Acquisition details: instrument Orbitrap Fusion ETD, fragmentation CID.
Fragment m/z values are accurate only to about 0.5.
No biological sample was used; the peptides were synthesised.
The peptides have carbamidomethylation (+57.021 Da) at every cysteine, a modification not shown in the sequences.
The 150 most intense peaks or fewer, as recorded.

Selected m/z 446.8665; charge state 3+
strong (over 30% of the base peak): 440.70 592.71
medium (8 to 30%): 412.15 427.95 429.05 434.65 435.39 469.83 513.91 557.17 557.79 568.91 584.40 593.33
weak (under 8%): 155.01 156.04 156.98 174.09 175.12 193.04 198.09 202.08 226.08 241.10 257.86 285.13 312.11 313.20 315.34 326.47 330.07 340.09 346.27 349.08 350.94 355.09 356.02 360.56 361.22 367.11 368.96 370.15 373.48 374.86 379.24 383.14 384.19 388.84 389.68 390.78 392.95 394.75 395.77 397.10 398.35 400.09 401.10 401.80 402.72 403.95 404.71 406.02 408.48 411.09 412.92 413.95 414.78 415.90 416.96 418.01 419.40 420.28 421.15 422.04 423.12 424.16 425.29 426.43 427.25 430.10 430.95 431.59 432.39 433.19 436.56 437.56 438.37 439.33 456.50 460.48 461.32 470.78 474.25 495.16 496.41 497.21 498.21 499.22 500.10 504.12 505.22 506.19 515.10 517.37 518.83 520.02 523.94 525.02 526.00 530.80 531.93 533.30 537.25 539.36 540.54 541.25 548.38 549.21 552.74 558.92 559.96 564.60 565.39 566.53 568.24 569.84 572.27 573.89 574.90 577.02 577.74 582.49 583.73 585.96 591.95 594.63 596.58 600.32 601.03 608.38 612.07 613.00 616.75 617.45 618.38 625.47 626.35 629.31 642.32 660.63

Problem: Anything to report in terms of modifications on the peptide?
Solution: No reportable modification.

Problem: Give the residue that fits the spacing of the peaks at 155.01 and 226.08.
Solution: A gap of 71.07 fits alanine (A), residue mass 71.04.

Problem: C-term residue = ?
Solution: Serine, symbol S.

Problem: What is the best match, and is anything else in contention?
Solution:
- GPASSHCQLAHSS [99%]

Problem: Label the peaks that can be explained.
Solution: 440.70: p-H2O 3+, 592.71: y11 2+, 557.17: y10 2+, 469.83: b9 2+, 427.95: y12 3+, 412.15: b12 3+, 513.91: y9 2+, 155.01: b2, 226.08: b3

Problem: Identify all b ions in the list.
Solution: b2, b3, b9 and b12.